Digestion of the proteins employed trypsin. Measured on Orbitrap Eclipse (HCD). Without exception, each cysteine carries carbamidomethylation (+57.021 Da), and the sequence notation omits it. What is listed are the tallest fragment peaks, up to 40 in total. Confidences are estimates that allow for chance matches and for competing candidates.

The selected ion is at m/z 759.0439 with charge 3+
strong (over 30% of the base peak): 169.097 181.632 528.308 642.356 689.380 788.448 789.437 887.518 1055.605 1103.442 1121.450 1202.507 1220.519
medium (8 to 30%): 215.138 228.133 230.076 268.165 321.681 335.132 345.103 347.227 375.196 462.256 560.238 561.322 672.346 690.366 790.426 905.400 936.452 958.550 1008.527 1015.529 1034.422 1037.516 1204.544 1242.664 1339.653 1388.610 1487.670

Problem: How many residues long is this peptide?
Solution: 20 residues in total.

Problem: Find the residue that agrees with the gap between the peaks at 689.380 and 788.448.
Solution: They sit 99.068 apart, and that matches valine (V) (residue mass 99.068).

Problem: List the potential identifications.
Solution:
* DNDFIYHESVPAVVQVDSIK	secure

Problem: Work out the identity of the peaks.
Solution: 1055.605 [y10], 528.308 [y10^2+], 788.448 [y7], 1202.507 [b10-18], 887.518 [y8], 1121.450 [b9], 689.380 [y6], 1220.519 [b10], 1103.442 [b9-18], 169.097 [int. PA], 958.550 [y9], 268.165 [int. VPA], 672.346 [y6-17], 561.322 [y5], 462.256 [y4], 347.227 [y3], 1388.610 [b12], 1034.422 [b8], 228.133 [int. VQ], 1487.670 [b13], 230.076 [b2], 345.103 [b3]

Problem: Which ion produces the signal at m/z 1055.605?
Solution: m/z 1055.605 corresponds to y10, i.e. the last 10 residues (PAVVQVDSIK), charge 1+.

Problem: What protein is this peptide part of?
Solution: Vacuolar-sorting protein BRO1 (BRO1, P48582), residues 315 to 334.

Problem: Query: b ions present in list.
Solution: b2, b3, b8, b9, b10, b12 and b13.